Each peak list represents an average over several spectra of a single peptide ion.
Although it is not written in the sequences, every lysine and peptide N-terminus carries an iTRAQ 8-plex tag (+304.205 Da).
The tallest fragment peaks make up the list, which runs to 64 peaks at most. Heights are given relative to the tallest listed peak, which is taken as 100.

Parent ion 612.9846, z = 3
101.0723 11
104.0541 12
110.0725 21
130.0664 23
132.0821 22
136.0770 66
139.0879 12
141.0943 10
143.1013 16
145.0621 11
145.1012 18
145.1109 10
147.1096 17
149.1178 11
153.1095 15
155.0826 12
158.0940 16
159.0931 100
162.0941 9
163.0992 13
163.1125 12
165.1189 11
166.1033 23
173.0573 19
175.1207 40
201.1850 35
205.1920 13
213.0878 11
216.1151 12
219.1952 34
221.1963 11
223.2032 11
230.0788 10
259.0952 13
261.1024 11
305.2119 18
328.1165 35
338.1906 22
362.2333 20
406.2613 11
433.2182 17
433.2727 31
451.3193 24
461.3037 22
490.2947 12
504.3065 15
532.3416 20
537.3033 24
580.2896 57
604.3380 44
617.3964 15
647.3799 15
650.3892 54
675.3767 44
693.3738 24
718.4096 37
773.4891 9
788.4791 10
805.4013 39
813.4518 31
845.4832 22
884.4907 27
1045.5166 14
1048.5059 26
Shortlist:
#1 GVAADPDDVLFSGNR, probability 0.99
Modified residues: only the fixed ones | Molecular formula: C72[13C]7H125N22[15N]O27 | Monoisotopic mass: 1835.9320 Da | Share of listed intensity explained: 24% | Backbone bonds with an ion: 9 of 14 | Protein's organism: Escherichia coli | Order not shown by the fragments: A4-D5, P6-D8, S12-N14
Peak annotations: 175.12 -> y1, 433.22 -> y4, 580.29 -> y5, 693.37 -> y6, 362.23 -> b1, 461.30 -> b2, 532.34 -> b3, 718.41 -> b5, 1045.52 -> b8, 158.09 -> y1-NH3, 338.19 -> y6-H2O^2, 328.12 -> int. DPD, 305.21 -> tag ion

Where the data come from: Species of origin: Escherichia coli. The fragmentation method was HCD.